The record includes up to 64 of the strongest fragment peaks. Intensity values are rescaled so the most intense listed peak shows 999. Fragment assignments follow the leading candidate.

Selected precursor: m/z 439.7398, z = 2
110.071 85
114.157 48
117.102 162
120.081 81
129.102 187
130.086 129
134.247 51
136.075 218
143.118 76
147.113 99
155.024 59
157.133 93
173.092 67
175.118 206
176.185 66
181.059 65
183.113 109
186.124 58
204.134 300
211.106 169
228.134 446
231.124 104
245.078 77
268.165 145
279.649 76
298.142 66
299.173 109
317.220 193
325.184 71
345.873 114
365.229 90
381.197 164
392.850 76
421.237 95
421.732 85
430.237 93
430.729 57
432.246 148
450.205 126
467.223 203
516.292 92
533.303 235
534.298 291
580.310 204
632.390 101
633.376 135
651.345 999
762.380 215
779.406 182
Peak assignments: {"136.075": "immonium Y", "175.118": "y1", "211.106": "b2-NH3", "228.134": "b2", "299.173": "b3", "381.197": "y6-H2O(2+)", "430.729": "precursor-H2O(2+)", "450.205": "y3-NH3", "467.223": "y3", "580.310": "y4", "651.345": "y5", "762.380": "y6-NH3", "779.406": "y6"}
Call: VQAIYER (confidence 0.98)
Modifications: none; Molecular formula: C39H63N11O12; Explained intensity: 45%; Precursor neutral mass: 877.465 Da

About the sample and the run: The sample originates from Arabidopsis thaliana. Recorded for this sample: material: leaf; extract: anti-GFP immunoprecipitate, on-bead tryptic digest. Enzymatic digestion was performed using trypsin. Acquired on LTQ Orbitrap.